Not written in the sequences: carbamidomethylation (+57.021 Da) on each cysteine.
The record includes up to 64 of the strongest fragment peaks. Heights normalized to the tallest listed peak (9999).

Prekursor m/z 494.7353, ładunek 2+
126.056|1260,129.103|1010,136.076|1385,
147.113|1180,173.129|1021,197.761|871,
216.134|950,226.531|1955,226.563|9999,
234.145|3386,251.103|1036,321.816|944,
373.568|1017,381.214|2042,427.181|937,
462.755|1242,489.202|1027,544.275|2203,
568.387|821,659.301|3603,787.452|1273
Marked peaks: y1 +K 147.113; y2 +S 234.145; y3 +F 381.214; y4 +Y 544.275; y5 +D 659.301; y1-18 129.103; y2-18 216.134; b4-18 427.181; imm Y 136.076
Best hit: ESLDYFSK
Confidence in the match: high
Theoretical neutral mass: 987.4549 Da
Intensity explained: 43%
Backbone bonds with an ion: 5 of 7
Protein: pullulanase (SAMN02745226_01918, A0A1M7TEW2)
Taxon: Fervidobacterium gondwanense
Neutral mass: 987.456 Da

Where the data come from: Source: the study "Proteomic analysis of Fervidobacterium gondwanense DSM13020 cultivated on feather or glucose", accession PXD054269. Organism: Fervidobacterium gondwanense DSM 13020. The sample: strain: DSM 13020; genome: CP126501. Cleavage enzyme: trypsin. Measurements were performed with Orbitrap Exploris 480 as the instrument.